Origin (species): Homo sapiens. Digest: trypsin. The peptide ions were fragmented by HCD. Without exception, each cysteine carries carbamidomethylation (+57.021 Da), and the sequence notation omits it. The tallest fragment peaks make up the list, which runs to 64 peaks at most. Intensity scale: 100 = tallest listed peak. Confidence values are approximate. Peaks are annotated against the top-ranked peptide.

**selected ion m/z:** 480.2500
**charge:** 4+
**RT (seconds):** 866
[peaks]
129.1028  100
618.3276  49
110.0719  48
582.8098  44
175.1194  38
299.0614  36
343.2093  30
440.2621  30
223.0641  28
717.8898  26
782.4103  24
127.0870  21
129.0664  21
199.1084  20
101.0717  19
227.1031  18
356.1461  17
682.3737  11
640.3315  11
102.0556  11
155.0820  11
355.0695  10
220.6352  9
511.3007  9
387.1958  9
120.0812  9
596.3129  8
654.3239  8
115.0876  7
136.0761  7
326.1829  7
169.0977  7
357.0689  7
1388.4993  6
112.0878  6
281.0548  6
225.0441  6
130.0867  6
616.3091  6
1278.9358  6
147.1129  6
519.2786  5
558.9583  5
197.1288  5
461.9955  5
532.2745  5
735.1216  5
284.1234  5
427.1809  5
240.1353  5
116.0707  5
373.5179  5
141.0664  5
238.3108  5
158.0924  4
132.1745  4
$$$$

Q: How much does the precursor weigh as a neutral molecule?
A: Multiplying (m/z − 1.00728) by 4 gives a neutral mass of 1916.971 Da.

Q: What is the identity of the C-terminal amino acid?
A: The residue is arginine (R).

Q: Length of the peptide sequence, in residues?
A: It has 19 residues.

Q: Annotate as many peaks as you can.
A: 175.1194 y1 +R | 343.2093 y3 +PA | 440.2621 y4 +P | 220.6352 y4²⁺ | 511.3007 y5 +A | 640.3315 y6 +E | 582.8098 y11²⁺ | 618.3276 y12²⁺ +A | 682.3737 y13²⁺ +K | 717.8898 y14²⁺ +A | 782.4103 y15²⁺ +E | 616.3091 y18³⁺ +GPE | 129.0664 b2 +AG | 158.0924 y1-NH3 | 326.1829 y3-NH3 | 101.0717 a2 | 127.0870 int GP-CO | 155.0820 int GP | 169.0977 int AP | 197.1288 int PV | 199.1084 int PE-CO | 227.1031 int PE | 284.1234 int GPE | 356.1461 int PEE | 427.1809 int PEEA | 654.3239 int PVRGDE | 102.0556 imm(E) | 112.0878 imm(R-NH3)

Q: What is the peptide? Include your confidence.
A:
1) AGPEEAKAPVRGDEAPPAR (very strong, 99%)

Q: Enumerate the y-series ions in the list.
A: y1, y3, y4, y5, y6, y11, y12, y13, y14, y15 and y18.

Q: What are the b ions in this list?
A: b2.

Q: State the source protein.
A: SH3 domain and tetratricopeptide repeat-containing protein 1 (SH3TC1, Q8TE82), residues 46 to 64.

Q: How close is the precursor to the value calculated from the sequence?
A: Error +0.2 ppm vs. calculated m/z 480.2499.